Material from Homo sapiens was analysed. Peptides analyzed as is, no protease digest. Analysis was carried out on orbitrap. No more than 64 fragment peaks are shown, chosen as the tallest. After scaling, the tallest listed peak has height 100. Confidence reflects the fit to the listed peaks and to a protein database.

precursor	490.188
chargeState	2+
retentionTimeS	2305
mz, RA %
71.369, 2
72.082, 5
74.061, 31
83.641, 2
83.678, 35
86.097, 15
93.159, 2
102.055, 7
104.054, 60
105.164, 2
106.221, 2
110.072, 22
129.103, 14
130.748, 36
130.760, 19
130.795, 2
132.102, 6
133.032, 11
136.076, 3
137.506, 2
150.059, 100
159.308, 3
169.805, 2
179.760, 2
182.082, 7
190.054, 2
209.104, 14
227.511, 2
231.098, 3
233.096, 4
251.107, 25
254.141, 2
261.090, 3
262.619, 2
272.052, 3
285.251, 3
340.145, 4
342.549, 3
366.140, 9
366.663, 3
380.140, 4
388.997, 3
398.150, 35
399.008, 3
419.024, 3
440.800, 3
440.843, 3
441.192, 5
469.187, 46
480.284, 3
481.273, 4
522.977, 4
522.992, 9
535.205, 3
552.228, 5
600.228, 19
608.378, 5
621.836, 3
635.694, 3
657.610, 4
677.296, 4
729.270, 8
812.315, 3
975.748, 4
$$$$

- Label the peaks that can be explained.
  y1 +M (150.06), y2 +T (251.11), b2 +ME (261.09), b3 +H (398.15), b4 +A (469.19), b5 +M (600.23), b6 +E (729.27), b3-H2O (380.14), b7-H2O (812.32), a2 (233.10), a4 (441.19), int HA (209.10), int ET (231.10), int HAM (340.15), Imm-T (74.06), Imm-E (102.06), Imm-M (104.05), Imm-H (110.07)

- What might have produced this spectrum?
  MEHAMETM, very high, 99%